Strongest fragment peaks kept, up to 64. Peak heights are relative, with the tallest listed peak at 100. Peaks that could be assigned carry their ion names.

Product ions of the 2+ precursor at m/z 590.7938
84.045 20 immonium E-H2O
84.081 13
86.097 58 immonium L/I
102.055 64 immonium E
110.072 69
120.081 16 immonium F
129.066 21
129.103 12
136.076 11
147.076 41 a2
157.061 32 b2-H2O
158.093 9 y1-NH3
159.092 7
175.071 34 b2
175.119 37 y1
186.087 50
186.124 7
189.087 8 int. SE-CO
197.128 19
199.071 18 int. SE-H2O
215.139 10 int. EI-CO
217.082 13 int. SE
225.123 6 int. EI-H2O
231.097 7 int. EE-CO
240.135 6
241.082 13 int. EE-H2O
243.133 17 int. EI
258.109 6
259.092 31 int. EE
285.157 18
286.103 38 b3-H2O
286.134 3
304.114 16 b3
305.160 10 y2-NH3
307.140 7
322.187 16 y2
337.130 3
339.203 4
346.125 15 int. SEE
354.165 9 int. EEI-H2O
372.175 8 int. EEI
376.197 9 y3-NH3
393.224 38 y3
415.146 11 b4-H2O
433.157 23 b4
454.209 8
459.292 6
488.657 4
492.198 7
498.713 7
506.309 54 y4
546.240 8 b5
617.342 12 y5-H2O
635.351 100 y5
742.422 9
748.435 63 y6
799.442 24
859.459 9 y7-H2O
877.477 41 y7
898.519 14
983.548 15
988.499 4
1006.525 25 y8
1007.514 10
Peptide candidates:
1. SSEEIEIAFR	0.99
Formula: C51H81N13O19
Error: -3.5 ppm
Share of listed intensity explained: 72%
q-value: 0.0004
Measured neutral mass: 1179.573 Da

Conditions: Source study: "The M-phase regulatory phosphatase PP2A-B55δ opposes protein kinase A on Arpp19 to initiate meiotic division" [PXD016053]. Organism of origin: Xenopus laevis. The proteins underwent trypsin digestion. Instrument | Q Exactive Plus.